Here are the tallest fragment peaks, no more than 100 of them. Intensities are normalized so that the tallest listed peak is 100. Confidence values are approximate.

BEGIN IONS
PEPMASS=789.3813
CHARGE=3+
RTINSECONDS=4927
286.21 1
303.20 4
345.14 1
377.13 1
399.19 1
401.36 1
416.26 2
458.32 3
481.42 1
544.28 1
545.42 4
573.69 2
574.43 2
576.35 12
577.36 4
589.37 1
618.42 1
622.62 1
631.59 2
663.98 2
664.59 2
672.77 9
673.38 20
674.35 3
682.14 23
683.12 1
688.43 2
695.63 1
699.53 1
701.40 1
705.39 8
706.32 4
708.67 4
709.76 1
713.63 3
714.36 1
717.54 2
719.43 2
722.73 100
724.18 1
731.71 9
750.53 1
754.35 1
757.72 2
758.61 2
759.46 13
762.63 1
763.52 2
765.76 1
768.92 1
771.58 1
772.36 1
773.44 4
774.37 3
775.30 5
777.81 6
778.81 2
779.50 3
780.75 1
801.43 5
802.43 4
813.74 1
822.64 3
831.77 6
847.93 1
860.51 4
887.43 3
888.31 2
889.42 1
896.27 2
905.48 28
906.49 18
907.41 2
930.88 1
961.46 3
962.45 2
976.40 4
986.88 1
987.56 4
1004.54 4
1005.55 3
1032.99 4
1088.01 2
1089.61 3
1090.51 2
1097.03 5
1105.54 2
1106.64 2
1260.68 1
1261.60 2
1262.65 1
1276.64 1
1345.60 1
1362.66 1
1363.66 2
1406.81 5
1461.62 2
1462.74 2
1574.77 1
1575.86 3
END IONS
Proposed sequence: [+229.1629]-DLSQQC[+57.0215]QGDTVISEC[+57.0215]LQR
Confidence: 99%
Other possibilities: none in contention
PTMs: a TMT 6/10/11-plex tag on the N-terminus, carbamidomethylation on C6 and carbamidomethylation on C15
Chemical formula: C92[13C]4H161N28[15N]O36S2
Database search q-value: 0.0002
Measured neutral mass: 2365.122 Da
Order taken from the database: D1-L2, G8-T10, I12-S13, Q17-R18
Ion assignments: 303.20 (y2); 416.26 (y3); 458.32 (b2); 545.42 (b3); 576.35 (y4); 577.36 (y4 13C); 672.77 (b10-H2O++); 673.38 (b4); 674.35 (b4 13C); 682.14 (b10++); 705.39 (y5); 706.32 (y5 13C); 722.73 (b11-H2O++); 731.71 (b11++); 773.44 (a5); 801.43 (b5); 905.48 (y7); 906.49 (y7 13C); 961.46 (b6); 962.45 (b6 13C); 987.56 (y8-NH3); 1004.54 (y8); 1005.55 (y8 13C); 1089.61 (b7); 1090.51 (b7 13C)

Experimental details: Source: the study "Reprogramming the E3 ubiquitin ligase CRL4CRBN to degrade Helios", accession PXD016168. The material is from Homo sapiens. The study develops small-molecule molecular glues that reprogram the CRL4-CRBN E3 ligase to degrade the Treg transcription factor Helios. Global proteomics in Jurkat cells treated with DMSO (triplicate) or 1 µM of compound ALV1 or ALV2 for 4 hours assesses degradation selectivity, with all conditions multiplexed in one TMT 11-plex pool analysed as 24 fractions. Recorded for this sample: run type: fraction series; strain: Jurkat; material: cells; health: T-cell acute lymphoblastic leukemia cell line; time: 4 hours; tmt channels: vehicle (DMSO) x3, ALV1 1 µM, ALV2 1 µM; fraction: 24. Protease: trypsin. The measurements used Orbitrap Fusion Lumos as the mass spectrometer and CID for fragmentation. Low-resolution MS/MS; allow 0.5 m/z on fragment masses.